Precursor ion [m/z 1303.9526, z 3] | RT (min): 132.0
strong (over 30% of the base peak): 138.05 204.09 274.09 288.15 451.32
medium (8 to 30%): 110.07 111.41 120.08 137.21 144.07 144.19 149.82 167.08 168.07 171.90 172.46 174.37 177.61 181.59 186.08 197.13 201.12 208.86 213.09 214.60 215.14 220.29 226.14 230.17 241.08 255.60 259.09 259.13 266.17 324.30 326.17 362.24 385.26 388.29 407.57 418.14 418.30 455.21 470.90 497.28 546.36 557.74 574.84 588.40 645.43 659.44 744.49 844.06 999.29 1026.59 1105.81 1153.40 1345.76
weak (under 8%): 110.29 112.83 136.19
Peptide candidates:
1. [+304.2071]-LQVVS[+79.9663]ES[+79.9663]EEEGGADEEEALVPDIVNEVQK[+304.2071]: about even
Observed mass: 3908.836 Da
Fragment matches: {"b1": 418.30, "y1": 451.32, "b2": 546.36, "b3": 645.43, "b4": 744.49, "y9": 1345.76}

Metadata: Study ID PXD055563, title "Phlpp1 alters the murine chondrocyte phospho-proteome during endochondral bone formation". Derived from Mus musculus. Sample conditions: material: chondrocytes; extract: phosphopeptide enriched (Fe-NTA); fraction: 11. Cleavage enzyme: trypsin. The experiment used Orbitrap Fusion Lumos as its mass spectrometer.